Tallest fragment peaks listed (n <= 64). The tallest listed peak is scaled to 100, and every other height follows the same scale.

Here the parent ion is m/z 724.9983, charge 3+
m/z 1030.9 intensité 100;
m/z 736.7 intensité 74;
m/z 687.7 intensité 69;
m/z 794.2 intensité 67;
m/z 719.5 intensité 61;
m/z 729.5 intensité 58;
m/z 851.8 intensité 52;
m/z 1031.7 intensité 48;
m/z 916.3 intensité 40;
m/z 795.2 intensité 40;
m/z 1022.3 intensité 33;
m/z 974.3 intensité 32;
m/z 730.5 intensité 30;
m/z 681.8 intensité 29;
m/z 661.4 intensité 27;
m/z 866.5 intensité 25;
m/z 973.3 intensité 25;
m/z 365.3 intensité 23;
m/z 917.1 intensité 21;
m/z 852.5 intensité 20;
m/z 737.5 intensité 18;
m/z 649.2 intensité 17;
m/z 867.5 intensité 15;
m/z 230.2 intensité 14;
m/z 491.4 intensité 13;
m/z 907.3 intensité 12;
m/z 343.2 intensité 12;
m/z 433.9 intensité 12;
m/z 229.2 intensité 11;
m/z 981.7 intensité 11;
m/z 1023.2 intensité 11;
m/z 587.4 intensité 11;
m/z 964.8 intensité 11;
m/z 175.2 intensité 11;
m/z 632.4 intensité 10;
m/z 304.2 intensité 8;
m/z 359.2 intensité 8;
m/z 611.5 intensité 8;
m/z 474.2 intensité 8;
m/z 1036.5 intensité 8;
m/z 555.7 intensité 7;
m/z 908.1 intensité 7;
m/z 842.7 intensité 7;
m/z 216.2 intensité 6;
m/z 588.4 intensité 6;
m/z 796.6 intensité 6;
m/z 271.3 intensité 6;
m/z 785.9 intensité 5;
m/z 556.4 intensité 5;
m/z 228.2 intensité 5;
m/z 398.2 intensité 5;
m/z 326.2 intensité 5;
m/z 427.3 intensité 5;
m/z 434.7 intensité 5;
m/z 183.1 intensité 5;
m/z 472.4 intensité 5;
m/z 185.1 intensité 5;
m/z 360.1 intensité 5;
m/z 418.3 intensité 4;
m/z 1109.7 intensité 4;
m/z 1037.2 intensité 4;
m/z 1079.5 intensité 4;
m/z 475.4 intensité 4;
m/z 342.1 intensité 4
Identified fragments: {"175.2": "y1+ +R", "304.2": "y2+ +E", "418.3": "y3+ +N", "632.4": "y5+ +TL", "729.5": "y6+ +P", "365.3": "y6++", "866.5": "y7+ +H", "433.9": "y7++", "981.7": "y8+ +D", "1109.7": "y9+ +K", "555.7": "y9++", "736.7": "y12++ +SQF", "794.2": "y13++ +N(deam)", "851.8": "y14++ +D", "916.3": "y15++ +E", "973.3": "y16++ +N(deam)", "1030.9": "y17++ +N", "687.7": "y17+++", "228.2": "b2+ +IN", "343.2": "b3+ +N(deam)", "472.4": "b4+ +E", "587.4": "b5+ +D", "326.2": "b3-NH3+", "491.4": "y8++ or y12+++", "730.5": "y6+ isotope", "867.5": "y7+ isotope"}
Call: INN(deam)EDN(deam)SQFKDHPTLNER
Assignment confidence: 35%
Also possible: IN(deam)NEDN(deam)SQFKDHPTLNER (20%); INN(deam)EDNSQ(deam)FKDHPTLNER (15%); INNEDN(deam)SQ(deam)FKDHPTLNER (15%)
The peaks do not settle the modification site.
Protein match: Serine/threonine-protein kinase tousled-like 1 (TLK1, Q9UKI8); Residues: 438-455; Organism: Homo sapiens

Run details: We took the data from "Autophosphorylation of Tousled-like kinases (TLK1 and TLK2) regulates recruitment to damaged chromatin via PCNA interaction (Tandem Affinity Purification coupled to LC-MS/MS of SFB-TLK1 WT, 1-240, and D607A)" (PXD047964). Sample from Homo sapiens. The sample: strain: HEK293T; material: cells; treatment: tandem affinity purification with SFB-TLK1 bait; extract: streptavidin and S-protein affinity purified complexes. Proteolytic enzyme: trypsin. MS instrument: Orbitrap Fusion Lumos. Fragments were measured at unit resolution, so match them within 0.5 m/z.